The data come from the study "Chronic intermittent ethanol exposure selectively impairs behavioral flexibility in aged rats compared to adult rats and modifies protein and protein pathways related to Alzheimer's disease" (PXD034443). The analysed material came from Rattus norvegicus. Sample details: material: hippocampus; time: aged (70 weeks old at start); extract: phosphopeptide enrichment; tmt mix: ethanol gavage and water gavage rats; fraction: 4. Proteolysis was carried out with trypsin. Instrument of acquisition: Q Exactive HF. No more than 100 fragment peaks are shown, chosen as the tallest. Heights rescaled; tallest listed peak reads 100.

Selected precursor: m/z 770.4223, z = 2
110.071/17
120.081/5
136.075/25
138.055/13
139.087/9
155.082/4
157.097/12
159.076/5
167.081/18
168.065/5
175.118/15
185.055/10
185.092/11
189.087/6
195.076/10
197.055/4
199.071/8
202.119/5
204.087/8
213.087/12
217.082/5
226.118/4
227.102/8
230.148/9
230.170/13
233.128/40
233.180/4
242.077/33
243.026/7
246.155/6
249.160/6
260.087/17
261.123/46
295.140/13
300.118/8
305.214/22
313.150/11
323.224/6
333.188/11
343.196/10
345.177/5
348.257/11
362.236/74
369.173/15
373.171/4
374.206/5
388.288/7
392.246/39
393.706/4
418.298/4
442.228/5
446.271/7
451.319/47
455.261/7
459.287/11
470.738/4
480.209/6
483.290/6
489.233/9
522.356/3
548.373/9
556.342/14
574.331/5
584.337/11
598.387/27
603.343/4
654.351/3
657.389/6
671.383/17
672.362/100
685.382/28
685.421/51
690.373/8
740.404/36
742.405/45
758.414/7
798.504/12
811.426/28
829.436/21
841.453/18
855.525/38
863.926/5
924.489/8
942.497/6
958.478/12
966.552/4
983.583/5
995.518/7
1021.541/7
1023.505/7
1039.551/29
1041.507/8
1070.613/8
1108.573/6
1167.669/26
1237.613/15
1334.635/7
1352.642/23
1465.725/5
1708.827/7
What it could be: {"DSGLPSQGLSFK(+304.21)": "99%"}
Modified residues: a TMTpro tag on K12
Theoretical neutral mass: 1538.8265 Da
Source protein: Disks large homolog 2 (Dlg2, Q63622)
Residues the ladder does not order: D1-G3
Annotated peaks: imm. F 120.08, b(2)-H2O 185.06, b(3)-H2O 242.08, b(3) 260.09, int PSQ-H2O 295.14, intact tag 305.21, int PSQ 313.15, a(4) 345.18, b(4) 373.17, y(1) 451.32, y(6)-H2O^2 483.29, y(8)^2 584.34, y(2) 598.39, y(3) 685.42, y(4) 798.50, y(5) 855.53, y(6)-NH3 966.55, y(6) 983.58, y(7) 1070.61, y(8) 1167.67